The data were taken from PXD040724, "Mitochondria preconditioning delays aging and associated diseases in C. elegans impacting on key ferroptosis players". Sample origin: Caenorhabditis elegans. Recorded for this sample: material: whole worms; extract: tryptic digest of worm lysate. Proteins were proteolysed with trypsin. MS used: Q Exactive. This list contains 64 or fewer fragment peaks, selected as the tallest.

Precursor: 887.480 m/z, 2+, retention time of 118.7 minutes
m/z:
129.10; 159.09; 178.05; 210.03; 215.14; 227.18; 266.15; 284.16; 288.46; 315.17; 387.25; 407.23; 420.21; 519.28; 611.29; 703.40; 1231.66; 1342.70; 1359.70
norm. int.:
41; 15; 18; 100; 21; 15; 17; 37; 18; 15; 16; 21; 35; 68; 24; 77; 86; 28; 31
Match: LSTIQNSDVIAIVSEGK
Estimated confidence: 0.90
Intensity explained: 64%
Cleavages seen: 5 of 16
Protein: ABC-type xenobiotic transporter (pgp-2, A0A0K3AQN5)
Location: 1250-1266
Stretches of unproven order: L1-I4, N6-I10, A11-I12, S14-K17
Identified fragments:
y1-18	129.10
internal TI	215.14
b3-18	284.16
y3-18	315.17
y4	420.21
y5	519.28
y7	703.40
y12	1231.66
y13-17	1342.70
y13	1359.70